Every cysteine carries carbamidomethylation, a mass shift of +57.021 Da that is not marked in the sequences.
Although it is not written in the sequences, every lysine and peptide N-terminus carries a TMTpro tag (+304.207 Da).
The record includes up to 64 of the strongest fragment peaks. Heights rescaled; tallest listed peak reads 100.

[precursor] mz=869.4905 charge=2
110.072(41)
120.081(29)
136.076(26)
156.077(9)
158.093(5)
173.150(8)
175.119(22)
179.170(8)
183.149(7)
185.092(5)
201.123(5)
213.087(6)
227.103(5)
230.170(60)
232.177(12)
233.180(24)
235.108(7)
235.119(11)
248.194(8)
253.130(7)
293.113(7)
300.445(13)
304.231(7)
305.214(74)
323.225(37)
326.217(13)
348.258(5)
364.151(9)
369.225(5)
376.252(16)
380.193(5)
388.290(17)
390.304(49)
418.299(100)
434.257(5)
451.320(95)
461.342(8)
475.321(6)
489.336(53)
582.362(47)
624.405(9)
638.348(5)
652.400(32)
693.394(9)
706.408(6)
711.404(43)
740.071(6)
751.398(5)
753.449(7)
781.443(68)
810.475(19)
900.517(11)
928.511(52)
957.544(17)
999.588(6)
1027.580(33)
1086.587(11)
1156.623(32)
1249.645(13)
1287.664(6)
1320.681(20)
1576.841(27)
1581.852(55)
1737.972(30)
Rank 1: IAYEFVEMK - very high, 99%
Modifications: only the fixed ones
Molecular formula: C69[13C]14H130N12[15N]4O21S
Share of listed intensity explained: 66%
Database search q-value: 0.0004
Source protein: Adenosine deaminase (ADA, P00813)
Position in protein: 82-90
Taxon: Homo sapiens
Observed mass: 1736.966 Da
Order not shown by the fragments: none
Assignments:
y1 451.320
y2 582.362
y3 711.404
y4 810.475
y5 957.544
y6 1086.587
y7 1249.645
y8 1320.681
b1 418.299
b2 489.336
b3 652.400
b4 781.443
b5 928.511
b6 1027.580
b7 1156.623
b8 1287.664
y3-H2O 693.394
a1 390.304
a2 461.342
a3 624.405
a4 753.449
a5 900.517
a6 999.588
precursor 1737.972
int. AY 235.108
int. YE 293.113
int. AYE 364.151
imm F 120.081
imm Y 136.076
whole tag 305.214

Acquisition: Material from Homo sapiens was analysed. Proteins were digested with trypsin. MS/MS acquired on Q Exactive HF-X. Charge deconvolution was applied to those fragments whose charge was readable.